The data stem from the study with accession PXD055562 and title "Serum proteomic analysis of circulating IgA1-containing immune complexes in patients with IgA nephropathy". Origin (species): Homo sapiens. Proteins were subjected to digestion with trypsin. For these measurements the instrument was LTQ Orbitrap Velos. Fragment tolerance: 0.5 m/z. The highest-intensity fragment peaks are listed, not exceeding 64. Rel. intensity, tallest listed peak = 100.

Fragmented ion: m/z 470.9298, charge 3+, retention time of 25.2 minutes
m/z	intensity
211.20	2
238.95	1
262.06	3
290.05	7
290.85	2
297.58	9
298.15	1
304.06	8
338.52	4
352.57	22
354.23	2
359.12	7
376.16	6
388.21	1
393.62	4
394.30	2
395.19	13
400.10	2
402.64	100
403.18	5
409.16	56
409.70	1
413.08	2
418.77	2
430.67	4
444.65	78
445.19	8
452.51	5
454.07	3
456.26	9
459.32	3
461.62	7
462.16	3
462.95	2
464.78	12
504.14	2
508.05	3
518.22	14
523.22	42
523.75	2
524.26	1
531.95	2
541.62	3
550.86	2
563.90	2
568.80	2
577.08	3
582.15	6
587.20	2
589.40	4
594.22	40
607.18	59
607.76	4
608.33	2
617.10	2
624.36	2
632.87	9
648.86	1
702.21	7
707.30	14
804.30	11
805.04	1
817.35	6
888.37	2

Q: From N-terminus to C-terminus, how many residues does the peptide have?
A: Peptide length = 15 residues.

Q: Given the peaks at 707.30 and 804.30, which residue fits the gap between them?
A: With a residue mass of 97.05, proline (P) matches the gap of 97.00.

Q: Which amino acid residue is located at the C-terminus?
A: Lysine (K).

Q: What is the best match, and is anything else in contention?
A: LPGPSRVPAAGSSSK
Certainty: high

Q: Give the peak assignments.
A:
  607.18 y7
  352.57 y8^2
  211.20 b2
  707.30 b7
  354.23 b7^2
  804.30 b8
  632.87 b14^2
  518.22 y6-H2O
  395.19 y13-H2O^3 or y13-NH3^3
  402.64 b8^2 or y9^2

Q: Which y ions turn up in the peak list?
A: y7 and y8.

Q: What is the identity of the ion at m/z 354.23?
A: Peak at m/z 354.23, assigned b7^2: the first 7 residues (LPGPSRV), charge 2+.

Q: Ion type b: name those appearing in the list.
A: b2, b7, b8 and b14.